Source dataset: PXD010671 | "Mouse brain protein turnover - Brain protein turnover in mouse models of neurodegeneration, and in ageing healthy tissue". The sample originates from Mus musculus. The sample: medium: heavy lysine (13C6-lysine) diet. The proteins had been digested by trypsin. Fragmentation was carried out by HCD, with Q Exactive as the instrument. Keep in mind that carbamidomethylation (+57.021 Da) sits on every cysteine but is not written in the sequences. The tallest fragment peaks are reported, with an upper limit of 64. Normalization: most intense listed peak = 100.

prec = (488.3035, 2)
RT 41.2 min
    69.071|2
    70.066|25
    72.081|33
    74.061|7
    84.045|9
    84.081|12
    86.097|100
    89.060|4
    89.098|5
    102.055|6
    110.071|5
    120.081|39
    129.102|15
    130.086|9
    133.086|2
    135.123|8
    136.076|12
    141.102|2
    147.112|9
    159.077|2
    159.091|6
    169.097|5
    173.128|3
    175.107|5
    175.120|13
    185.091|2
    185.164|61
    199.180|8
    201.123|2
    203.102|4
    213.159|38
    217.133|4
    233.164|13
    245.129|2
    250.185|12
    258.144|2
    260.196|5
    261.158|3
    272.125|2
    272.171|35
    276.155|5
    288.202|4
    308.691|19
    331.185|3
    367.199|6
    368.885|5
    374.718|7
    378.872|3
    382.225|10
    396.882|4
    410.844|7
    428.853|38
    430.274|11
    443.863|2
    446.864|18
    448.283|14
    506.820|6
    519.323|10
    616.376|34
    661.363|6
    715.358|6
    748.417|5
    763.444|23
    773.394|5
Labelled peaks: 250.185 y2 +PK[Label:13C(6)], 448.283 y4 +PT, 519.323 y5 +A, 616.376 y6 +P, 308.691 y6^2+, 763.444 y7 +F, 382.225 y7^2+, 213.159 b2 +VI, 135.123 y1-18, 430.274 y4-18, 185.164 a2, 141.102 int(PA-28), 169.097 int(PA), 217.133 int(FP-28), 233.164 int(IF-28), 245.129 int(FP), 261.158 int(IF), 367.199 int(PAPT), 70.066 imm P, 72.081 imm V, 74.061 imm T, 86.097 imm L/I, 120.081 imm F
Interpretation: VIFPAPTPK[Label:13C(6)] (confident, 99%)
Precursor error: +2.9 ppm
Bond coverage: 5 of 8
From protein: NAD(P) transhydrogenase, mitochondrial (Nnt, Q61941)
Measured neutral mass: 974.592 Da